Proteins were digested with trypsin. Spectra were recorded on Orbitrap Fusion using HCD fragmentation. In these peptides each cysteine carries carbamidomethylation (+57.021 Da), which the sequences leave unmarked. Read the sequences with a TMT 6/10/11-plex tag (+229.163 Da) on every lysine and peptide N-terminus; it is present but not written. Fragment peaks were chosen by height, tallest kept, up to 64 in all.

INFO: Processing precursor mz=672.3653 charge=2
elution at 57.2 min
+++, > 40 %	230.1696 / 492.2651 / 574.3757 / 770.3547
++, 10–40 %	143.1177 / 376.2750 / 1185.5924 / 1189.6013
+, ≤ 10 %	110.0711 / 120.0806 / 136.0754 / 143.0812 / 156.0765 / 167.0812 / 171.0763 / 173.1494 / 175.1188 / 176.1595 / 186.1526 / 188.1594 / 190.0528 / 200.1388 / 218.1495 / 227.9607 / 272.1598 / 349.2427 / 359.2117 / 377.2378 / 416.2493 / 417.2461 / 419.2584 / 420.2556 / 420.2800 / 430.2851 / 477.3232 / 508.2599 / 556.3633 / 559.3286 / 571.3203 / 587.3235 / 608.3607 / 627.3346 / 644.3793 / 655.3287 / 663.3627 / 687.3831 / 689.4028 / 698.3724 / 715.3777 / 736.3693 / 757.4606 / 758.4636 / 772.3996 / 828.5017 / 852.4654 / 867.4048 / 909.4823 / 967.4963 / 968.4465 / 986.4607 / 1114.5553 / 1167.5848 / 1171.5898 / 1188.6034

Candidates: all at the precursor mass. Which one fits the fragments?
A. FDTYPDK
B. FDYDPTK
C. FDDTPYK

B (FDYDPTK). Matched b and y fragment ions: 6 for A, 12 for B and 6 for C.

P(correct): 99%
Assigned peaks: 120.08 is Imm-F | 136.08 is Imm-Y | 230.17 is intact tag | 349.24 is a1 | 376.28 is y1 | 377.24 is b1 | 477.32 is y2 | 492.27 is b2 | 556.36 is y3-H2O | 574.38 is y3 | 627.33 is a3 | 655.33 is b3 | 663.36 is precursor-H2O 2+ | 689.40 is y4 | 770.35 is b4 | 852.47 is y5 | 867.40 is b5 | 967.50 is y6 | 968.45 is b6